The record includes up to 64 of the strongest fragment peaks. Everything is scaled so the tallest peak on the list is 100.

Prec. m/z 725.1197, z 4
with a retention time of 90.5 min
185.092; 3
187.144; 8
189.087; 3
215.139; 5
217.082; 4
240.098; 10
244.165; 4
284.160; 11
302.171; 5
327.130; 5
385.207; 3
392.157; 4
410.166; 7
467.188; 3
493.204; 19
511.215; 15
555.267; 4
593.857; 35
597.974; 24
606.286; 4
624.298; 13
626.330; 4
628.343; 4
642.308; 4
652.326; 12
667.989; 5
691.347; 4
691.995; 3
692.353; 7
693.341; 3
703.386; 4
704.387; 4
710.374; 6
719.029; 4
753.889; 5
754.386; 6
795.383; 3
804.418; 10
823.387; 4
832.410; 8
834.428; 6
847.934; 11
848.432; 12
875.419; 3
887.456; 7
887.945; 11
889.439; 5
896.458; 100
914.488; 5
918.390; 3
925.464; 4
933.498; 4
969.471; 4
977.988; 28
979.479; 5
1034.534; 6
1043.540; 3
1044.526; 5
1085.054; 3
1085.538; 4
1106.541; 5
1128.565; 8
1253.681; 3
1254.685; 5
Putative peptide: [Gln->pyro-Glu]-QQSTTLSTLYPSTSSLLTNHQHEGRK (0.99)
Modified residues: cyclisation to pyroglutamate on the N-terminus
Elemental formula: C123H197N37O44
Precursor error: +6.3 ppm
Explained intensity: 66%
Bond coverage: 13 of 25
Stretches of unproven order: Q1-Q2, T4-L6, S15-H20, H22-K26
Assigned peaks: 896.458 y16++ | 977.988 y17++ | 597.974 y16+++ | 511.215 b5-H2O | 624.298 b6-H2O | 848.432 y15++ 13C | 652.326 y17+++ | 284.160 internal-TLS-H2O | 887.945 y16-NH3++ | 847.934 y15++ | 804.418 y14++ | 240.098 b2 | 1128.565 y20++ | 187.144 internal-TL-CO | 887.456 y16-H2O++ | 410.166 b4-H2O | 754.386 y6 | 1034.534 y18++ | 710.374 y12++ | 215.139 internal-TL | 302.171 internal-TLS | 327.130 b3 | 753.889 y13++ | 1106.541 b10 | 925.464 b9-H2O | 969.471 y17-NH3++ | 642.308 b6 | 626.330 y5 | 185.092 internal-PS | 189.087 internal-ST | 1085.054 y19++

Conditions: Sample species: Homo sapiens. Recorded for this sample: run type: fraction series; material: cell lysate tryptic digest; method: 2D SCX-RP UHPLC-MS/MS, long gradients; fraction: SCX 500 mM salt step. Digestion enzyme: trypsin. Fragmentation = HCD.